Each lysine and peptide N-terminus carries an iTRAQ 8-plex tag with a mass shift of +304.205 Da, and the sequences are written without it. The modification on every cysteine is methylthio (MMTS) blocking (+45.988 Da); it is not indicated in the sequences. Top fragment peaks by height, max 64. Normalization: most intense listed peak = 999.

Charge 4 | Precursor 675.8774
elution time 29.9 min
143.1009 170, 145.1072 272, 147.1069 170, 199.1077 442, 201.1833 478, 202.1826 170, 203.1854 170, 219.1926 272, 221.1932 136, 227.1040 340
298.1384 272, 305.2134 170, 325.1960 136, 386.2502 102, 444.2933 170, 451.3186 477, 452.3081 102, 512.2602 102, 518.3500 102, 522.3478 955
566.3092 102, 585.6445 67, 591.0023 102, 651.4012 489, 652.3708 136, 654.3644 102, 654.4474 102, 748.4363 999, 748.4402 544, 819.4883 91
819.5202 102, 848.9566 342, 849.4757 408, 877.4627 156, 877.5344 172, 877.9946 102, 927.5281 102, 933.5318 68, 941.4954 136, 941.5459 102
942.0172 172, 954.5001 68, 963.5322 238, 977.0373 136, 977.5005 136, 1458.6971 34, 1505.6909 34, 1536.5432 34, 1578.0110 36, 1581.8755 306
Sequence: RPLRPQVVTDDDGQAPEAK
Match confidence: 90%
Elemental formula: C102[13C]14H194N34[15N]2O37; Theoretical neutral mass: 2699.4816 Da; Precursor error: -0.4 ppm; Bonds covered: 8 of 18; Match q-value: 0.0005
Marked peaks:
int APE: 298.14
y1: 451.32
y2: 522.35
b12(3+): 566.31
y3: 651.40
y4: 748.44
y5: 819.49
b12(2+): 848.96
b13(2+): 877.46
b14(2+): 941.50
b15(2+): 977.04
b11: 1581.88

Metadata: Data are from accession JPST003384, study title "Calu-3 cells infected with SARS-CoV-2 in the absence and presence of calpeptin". Sample from Homo sapiens. Sample details: strain: Calu-3; material: cells. The proteins were cleaved with trypsin. Mass spectrometer used: TripleTOF 5600.